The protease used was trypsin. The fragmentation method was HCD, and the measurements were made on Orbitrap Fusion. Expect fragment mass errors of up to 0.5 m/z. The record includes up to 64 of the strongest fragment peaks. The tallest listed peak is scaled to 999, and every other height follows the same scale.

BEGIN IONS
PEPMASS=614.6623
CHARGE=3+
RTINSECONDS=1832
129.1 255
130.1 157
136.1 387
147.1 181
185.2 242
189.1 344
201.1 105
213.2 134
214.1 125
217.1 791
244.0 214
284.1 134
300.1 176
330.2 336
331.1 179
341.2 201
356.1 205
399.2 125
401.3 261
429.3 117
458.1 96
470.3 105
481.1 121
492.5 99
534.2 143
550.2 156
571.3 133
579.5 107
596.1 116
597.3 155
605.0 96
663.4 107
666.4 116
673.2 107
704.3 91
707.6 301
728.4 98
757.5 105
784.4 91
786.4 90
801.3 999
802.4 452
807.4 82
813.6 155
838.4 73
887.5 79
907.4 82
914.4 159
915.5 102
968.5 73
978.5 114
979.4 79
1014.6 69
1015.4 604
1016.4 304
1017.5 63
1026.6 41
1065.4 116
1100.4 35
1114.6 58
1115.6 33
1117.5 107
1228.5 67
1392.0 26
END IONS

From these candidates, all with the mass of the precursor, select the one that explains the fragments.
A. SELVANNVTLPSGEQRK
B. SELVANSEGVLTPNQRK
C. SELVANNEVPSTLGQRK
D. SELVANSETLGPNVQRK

Chosen: A (SELVANNVTLPSGEQRK). Looking at matched b and y ions, we get 15 for A, 9 for B, 9 for C and 8 for D.

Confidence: 99%
Peak identities:
- y(1)-H2O, 129.1
- y(1), 147.1
- a(2), 189.1
- b(2), 217.1
- b(3), 330.2
- y(7)(2+), 401.3
- b(4), 429.3
- y(8)(2+), 458.1
- b(6)-NH3, 597.3
- y(6), 704.3
- y(13)(2+), 707.6
- b(7), 728.4
- y(7), 801.3
- y(7) M+1, 802.4
- y(15)(2+), 813.6
- y(8), 914.4
- y(8) M+1, 915.5
- y(9), 1015.4
- y(9) M+1, 1016.4
- y(10), 1114.6
- y(10) M+1, 1115.6
- y(11), 1228.5